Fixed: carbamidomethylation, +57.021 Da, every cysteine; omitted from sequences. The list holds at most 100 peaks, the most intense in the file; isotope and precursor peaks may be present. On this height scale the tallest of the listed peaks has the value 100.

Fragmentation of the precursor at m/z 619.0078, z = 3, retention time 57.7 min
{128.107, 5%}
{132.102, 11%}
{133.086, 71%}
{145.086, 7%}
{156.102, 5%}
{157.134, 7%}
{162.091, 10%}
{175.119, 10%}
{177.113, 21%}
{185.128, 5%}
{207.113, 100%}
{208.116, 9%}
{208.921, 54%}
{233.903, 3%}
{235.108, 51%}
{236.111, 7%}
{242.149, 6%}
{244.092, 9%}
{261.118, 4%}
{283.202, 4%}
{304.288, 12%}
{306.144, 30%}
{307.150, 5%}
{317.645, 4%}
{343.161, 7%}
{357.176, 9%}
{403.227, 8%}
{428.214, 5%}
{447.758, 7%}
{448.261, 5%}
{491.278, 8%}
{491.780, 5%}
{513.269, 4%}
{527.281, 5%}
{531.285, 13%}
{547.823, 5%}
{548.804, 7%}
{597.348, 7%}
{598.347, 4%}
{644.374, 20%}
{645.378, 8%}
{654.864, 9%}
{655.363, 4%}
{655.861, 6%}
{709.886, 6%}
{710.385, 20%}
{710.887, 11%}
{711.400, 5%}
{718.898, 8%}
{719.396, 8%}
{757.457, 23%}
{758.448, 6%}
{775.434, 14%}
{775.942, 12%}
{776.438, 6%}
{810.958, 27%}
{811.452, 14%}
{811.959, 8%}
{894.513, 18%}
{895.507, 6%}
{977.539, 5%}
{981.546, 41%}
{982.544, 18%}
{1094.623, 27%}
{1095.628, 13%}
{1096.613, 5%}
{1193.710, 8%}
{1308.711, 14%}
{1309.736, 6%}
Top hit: SFALQDVLSHLLQVER, 99%
Modifications: none | Chemical formula: C83H135N23O25 | Precursor error: +0.9 ppm | Bonds covered: 13 of 15 | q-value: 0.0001 | Protein's organism: Toxoplasma gondii
Marked peaks: y1 175.119, y3 403.227, y4 531.285, y5 644.374, y6 757.457, y7 894.513, y7++ 447.758, y8 981.546, y8++ 491.278, y9 1094.623, y9++ 547.823, y10 1193.710, y10++ 597.348, y11 1308.711, y11++ 654.864, y12++ 718.898, y13++ 775.434, y14++ 810.958, b2 235.108, b3 306.144, y4-H2O 513.269, y12-H2O++ 709.886, y12-NH3++ 710.385, a2 207.113, int AL-CO 157.134, int AL 185.128, int LQ 242.149, int QD 244.092, int QDV 343.161, int LQD 357.176, int ALQD 428.214, a2 isotope 208.116, b2 isotope 236.111, b3 isotope 307.150, y7++ isotope 448.261, y8++ isotope 491.780, y5 isotope 645.378, y11++ isotope 655.363, y11++ 2nd isotope 655.861, y12-NH3++ isotope 710.887, y12++ isotope 719.396, y13++ isotope 775.942, y13++ 2nd isotope 776.438, y14++ isotope 811.452, y14++ 2nd isotope 811.959, y8 isotope 982.544, y9 isotope 1095.628

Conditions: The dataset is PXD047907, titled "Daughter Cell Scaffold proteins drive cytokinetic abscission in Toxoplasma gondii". Sample from Toxoplasma gondii GT1. The study characterises Daughter Cell Scaffold proteins (DCS1, DCS2, PP2A-B2/DCS3) needed for cytokinetic abscission in Toxoplasma gondii tachyzoites. HA-tagged auxin-degradable strains and the parental Tir1 strain were used in anti-HA co-immunoprecipitations, with input and bound fractions analysed by mass spectrometry to find interacting partners. The sample: material: tachyzoites. Peptides were generated by digestion with trypsin. The peptides were measured on Q Exactive.